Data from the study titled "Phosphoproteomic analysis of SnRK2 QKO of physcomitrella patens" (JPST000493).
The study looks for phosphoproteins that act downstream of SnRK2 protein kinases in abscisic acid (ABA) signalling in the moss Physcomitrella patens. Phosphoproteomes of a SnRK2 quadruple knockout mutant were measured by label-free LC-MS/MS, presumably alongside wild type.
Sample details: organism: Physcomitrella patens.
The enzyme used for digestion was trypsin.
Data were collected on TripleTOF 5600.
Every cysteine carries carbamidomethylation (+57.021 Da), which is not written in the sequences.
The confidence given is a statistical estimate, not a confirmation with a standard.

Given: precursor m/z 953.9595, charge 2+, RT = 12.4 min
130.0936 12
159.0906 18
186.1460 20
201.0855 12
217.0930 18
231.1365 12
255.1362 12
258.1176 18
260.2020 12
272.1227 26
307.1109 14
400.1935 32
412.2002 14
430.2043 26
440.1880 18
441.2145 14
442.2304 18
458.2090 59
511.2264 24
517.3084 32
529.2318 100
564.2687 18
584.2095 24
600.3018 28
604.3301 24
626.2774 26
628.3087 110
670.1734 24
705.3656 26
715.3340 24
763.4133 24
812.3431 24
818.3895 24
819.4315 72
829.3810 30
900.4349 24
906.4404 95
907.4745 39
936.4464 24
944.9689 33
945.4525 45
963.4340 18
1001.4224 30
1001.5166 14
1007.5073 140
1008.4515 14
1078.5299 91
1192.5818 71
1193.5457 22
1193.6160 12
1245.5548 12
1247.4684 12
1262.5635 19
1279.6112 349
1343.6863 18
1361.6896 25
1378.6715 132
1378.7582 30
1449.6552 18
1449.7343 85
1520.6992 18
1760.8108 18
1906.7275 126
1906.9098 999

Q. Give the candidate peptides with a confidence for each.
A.
  EAAWAVSNATSGGTSEQIK, probability 99%

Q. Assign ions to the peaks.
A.
159.0906 imm(W)
201.0855 b2
260.2020 y2
272.1227 b3
440.1880 b4-H2O
458.2090 b4
511.2264 b5-H2O
529.2318 b5
604.3301 y5
628.3087 b6
705.3656 y6
715.3340 b7
812.3431 b8-NH3
818.3895 y16++
819.4315 y8
829.3810 b8
900.4349 b9
906.4404 y9
944.9689 precursor-H2O++
945.4525 precursor-NH3++
1007.5073 y10
1078.5299 y11
1192.5818 y12
1262.5635 y13-NH3
1279.6112 y13
1378.6715 y14
1449.7343 y15
1760.8108 b18
1906.9098 precursor

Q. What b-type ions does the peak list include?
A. b2, b3, b4, b5, b6, b7, b8, b9 and b18.

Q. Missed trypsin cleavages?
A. Missed cleavages: none.

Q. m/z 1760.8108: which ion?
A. Identity of m/z 1760.8108: b18 - the first 18 residues (EAAWAVSNATSGGTSEQI), charge 1+.